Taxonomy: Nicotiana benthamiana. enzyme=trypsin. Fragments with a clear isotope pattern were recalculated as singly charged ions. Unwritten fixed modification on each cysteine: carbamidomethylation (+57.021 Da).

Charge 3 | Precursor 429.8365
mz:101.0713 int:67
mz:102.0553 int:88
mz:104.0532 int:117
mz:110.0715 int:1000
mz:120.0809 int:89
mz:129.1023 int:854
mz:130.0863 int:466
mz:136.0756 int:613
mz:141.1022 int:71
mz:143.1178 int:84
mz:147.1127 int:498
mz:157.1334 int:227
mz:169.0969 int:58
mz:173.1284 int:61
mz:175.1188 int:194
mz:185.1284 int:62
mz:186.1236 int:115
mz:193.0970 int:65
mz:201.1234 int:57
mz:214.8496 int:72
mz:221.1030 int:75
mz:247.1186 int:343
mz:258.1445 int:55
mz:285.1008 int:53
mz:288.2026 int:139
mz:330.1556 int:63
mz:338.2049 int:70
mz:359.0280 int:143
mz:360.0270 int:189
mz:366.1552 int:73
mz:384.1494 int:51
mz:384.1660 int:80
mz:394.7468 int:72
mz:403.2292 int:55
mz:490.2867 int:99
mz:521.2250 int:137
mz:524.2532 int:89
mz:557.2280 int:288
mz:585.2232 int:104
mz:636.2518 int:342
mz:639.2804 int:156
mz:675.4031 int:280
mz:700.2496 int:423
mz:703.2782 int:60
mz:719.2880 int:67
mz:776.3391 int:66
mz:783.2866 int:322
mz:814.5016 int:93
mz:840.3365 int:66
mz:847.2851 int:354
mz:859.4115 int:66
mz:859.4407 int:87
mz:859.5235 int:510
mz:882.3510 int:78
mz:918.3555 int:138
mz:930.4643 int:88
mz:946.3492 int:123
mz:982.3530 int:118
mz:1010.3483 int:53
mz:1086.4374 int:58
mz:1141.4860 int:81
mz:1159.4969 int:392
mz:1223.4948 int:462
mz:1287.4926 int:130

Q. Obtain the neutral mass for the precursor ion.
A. Result 1286.488 Da; calc: (m/z − 1.00728) × 3.

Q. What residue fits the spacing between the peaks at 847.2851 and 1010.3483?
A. A gap of 163.0632 fits tyrosine (Y), residue mass 163.0633.

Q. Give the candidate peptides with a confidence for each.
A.
1. HM(ox)YHDM(ox)YMK (confidence 95%)

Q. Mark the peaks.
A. 104.0532 -> Imm-M; 110.0715 -> Imm-H; 129.1023 -> y1-18; 130.0863 -> y1-17; 136.0756 -> Imm-Y; 147.1127 -> y1; 221.1030 -> b2-64; 285.1008 -> b2; 384.1494 -> y8(3+); 384.1660 -> b3-64; 521.2250 -> b4-64; 524.2532 -> y4-64; 557.2280 -> a4; 585.2232 -> b4; 636.2518 -> b5-64; 639.2804 -> y5-64; 700.2496 -> b5; 703.2782 -> y5; 776.3391 -> y6-64; 783.2866 -> b6-64; 840.3365 -> y6; 847.2851 -> b6; 946.3492 -> b7-64; 982.3530 -> a7; 1010.3483 -> b7; 1086.4374 -> y8-64; 1287.4926 -> precursor